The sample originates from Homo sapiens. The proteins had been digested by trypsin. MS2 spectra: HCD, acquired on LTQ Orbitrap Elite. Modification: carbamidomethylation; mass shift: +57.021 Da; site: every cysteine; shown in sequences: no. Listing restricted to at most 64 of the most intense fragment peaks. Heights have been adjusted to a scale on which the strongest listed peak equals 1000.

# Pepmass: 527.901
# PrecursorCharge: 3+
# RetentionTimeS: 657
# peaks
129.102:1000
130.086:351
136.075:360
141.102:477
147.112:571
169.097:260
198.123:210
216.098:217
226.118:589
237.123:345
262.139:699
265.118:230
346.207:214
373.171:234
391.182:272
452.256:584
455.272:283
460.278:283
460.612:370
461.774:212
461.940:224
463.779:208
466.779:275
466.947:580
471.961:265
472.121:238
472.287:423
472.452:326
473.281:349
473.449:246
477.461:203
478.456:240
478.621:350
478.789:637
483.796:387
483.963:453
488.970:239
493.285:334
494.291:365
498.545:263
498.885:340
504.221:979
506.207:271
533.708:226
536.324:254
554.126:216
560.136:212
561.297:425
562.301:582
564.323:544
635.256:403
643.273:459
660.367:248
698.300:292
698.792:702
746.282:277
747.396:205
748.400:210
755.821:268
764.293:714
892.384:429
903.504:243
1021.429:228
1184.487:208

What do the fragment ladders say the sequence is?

The precursor ion at m/z 527.901 carries charge 3+, so its neutral mass is 1580.681 Da.

Reading from the C-terminal end, the y series starts at water plus a proton (19.018):
y1 147.112: +128.094 = K
y2 262.139: +115.027 = D
y3 391.182: +129.043 = E
y4 506.207: +115.025 = D
y5 635.256: +129.049 = E
y6 764.293: +129.037 = E
y7 892.384: +128.091 = K
y8 1021.429: +129.045 = E
y9 1184.487: +163.058 = Y
What remains between the final y ion and the whole peptide (MH+)? 397.20 = unidentified residues

The steps fix [397.20]YEKEEDEDK, where a mass stands for residues that they leave open.

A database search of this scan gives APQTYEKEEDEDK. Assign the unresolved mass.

APQT weighs 397.196, for the gap of 397.20.
The peptide's calculated mass is 1580.684 Da.

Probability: 99%
Identified fragments: 129.102: y_1-H2O; 130.086: y_1-NH3; 136.075: Y immonium; 141.102: a_2; 147.112: y_1; 169.097: b_2; 262.139: y_2; 373.171: y_3-H2O; 391.182: y_3; 504.221: y_12 3+; 506.207: y_4; 635.256: y_5; 643.273: y_10 2+; 698.300: y_11-H2O 2+; 698.792: y_11-NH3 2+; 746.282: y_6-H2O; 764.293: y_6; 892.384: y_7; 1021.429: y_8; 1184.487: y_9